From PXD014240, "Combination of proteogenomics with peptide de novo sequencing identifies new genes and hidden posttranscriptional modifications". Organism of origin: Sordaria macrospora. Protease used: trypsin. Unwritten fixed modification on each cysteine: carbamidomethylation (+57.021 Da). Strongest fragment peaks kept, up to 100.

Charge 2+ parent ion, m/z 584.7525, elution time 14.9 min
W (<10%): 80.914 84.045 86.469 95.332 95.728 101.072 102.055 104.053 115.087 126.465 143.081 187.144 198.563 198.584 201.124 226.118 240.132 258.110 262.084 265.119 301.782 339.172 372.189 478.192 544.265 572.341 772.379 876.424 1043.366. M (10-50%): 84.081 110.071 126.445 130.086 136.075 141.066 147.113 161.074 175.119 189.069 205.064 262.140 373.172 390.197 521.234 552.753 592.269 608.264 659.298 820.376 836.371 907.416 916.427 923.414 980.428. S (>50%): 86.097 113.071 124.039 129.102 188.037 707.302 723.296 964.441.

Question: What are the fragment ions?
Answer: 147.11: y1 +K | 262.14: y2 +D | 390.20: y3 +Q | 521.23: y4 +M | 592.27: y5 +A | 707.30: y6 +D | 820.38: y7 +I | 907.42: y8 +S | 964.44: y9 +G | 205.06: b2 +GM(+15.99) | 262.08: b3 +G | 129.10: y1-18 | 130.09: y1-17 | 372.19: y3-18 | 373.17: y3-17 | 141.07: b2-64 | 552.75: precursor-64^2 | 84.05: Q-17 immonium | 84.08: K-17 immonium | 86.10: L/I immonium | 101.07: Q immonium | 104.05: M immonium

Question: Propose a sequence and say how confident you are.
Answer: GM(+15.99)GSIDAMQDK
How sure: 99%
Lower-ranked matches: -

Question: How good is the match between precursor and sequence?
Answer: A theoretical m/z of 584.7523 puts the error at +0.4 ppm.

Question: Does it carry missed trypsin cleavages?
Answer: Zero missed sites.

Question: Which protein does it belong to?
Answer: Inosine-5'-monophosphate dehydrogenase (SMACR_02848, A0A8S8ZTT4), residues 423 to 433.